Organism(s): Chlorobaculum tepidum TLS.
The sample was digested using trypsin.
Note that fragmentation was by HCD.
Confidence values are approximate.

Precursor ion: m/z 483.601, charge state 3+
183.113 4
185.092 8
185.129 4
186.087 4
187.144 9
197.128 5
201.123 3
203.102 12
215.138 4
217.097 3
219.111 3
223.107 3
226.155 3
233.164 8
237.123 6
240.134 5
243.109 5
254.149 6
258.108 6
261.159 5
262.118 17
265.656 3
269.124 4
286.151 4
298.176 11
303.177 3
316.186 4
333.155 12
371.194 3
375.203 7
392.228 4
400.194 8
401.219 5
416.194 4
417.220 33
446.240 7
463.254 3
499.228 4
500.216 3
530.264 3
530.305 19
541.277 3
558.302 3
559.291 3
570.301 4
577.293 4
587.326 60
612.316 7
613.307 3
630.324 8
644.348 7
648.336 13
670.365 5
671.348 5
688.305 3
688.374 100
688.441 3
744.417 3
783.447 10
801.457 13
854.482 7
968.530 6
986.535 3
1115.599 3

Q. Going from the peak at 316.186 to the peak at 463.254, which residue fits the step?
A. The distance between the peaks is 147.068, which fits the residue mass of phenylalanine (F), 147.068.

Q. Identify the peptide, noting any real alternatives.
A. TTIFNALTGLNQR [secure, 99%]

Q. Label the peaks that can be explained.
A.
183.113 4 ?
185.092 8 b2-H2O
185.129 4 internal AL
186.087 4 internal NA
187.144 9 internal TI-CO
197.128 5 internal TI-H2O
201.123 3 ?
203.102 12 b2
215.138 4 internal TI
217.097 3 ?
219.111 3 ?
223.107 3 ?
226.155 3 ?
233.164 8 internal IF-CO
237.123 6 ?
240.134 5 ?
243.109 5 internal NQ
254.149 6 ?
258.108 6 ?
261.159 5 internal IF
262.118 17 internal FN
265.656 3 y4++
269.124 4 ?
286.151 4 y2-NH3
298.176 11 b3-H2O
303.177 3 y2
316.186 4 b3
333.155 12 internal FNA
371.194 3 ?
375.203 7 internal IFN
392.228 4 y7-H2O++
400.194 8 y3-NH3
401.219 5 ?
416.194 4 ?
417.220 33 y3
446.240 7 internal IFNA
463.254 3 b4
499.228 4 ?
500.216 3 ?
530.264 3 ?
530.305 19 y4
541.277 3 ?
558.302 3 y10-H2O++
559.291 3 b5-H2O
570.301 4 y5-NH3
577.293 4 b5
587.326 60 y5
612.316 7 ?
613.307 3 ?
630.324 8 b6-H2O
644.348 7 ?
648.336 13 b6
670.365 5 y6-H2O
671.348 5 y6-NH3
688.305 3 ?
688.374 100 y6
688.441 3 ?
744.417 3 ?
783.447 10 y7-H2O
801.457 13 y7
854.482 7 y8-H2O
968.530 6 y9-H2O
986.535 3 y9
1115.599 3 y10-H2O

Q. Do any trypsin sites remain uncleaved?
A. No.